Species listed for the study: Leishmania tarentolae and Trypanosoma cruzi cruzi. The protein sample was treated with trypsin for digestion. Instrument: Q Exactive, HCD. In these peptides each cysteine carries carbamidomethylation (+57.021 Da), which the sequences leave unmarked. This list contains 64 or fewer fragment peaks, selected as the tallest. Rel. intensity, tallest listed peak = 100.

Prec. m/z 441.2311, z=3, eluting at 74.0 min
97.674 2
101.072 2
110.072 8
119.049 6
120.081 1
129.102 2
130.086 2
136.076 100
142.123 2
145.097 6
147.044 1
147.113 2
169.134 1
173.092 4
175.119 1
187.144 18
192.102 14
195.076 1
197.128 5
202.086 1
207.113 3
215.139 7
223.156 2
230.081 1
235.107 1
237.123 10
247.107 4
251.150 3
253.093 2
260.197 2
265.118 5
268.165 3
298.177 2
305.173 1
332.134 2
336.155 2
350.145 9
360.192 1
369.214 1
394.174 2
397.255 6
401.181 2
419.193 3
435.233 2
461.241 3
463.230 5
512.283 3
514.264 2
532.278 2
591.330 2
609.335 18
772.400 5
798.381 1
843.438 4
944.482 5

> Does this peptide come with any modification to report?
No, none.

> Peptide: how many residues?
11 amino acid residues.

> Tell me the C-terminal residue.
K (lysine).

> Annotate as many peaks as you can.
y1 +K: 147.113
y2 +I: 260.197
y3 +H: 397.255
y4 +D: 512.283
y5 +P: 609.335
y5²⁺: 305.173
y6 +Y: 772.400
y7 +A: 843.438
y8 +T: 944.482
b2 +YT: 265.118
y1-H2O: 129.102
y1-NH3: 130.086
y5-H2O: 591.330
b2-H2O: 247.107
b3-H2O: 360.192
b4-H2O: 461.241
b5-H2O: 532.278
a2: 237.123
internal TA-CO: 145.097
internal TA: 173.092
internal TI-CO: 187.144
internal TI-H2O: 197.128
internal AY-CO: 207.113
internal TI: 215.139
internal HI-CO: 223.156
internal AY: 235.107
internal HI: 251.150
internal DH: 253.093
internal TAY: 336.155
internal PDH: 350.145
internal PDHI: 463.230
immonium H: 110.072
immonium Y: 136.076

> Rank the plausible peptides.
  YTITAYPDHIK	99%

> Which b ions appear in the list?
b2.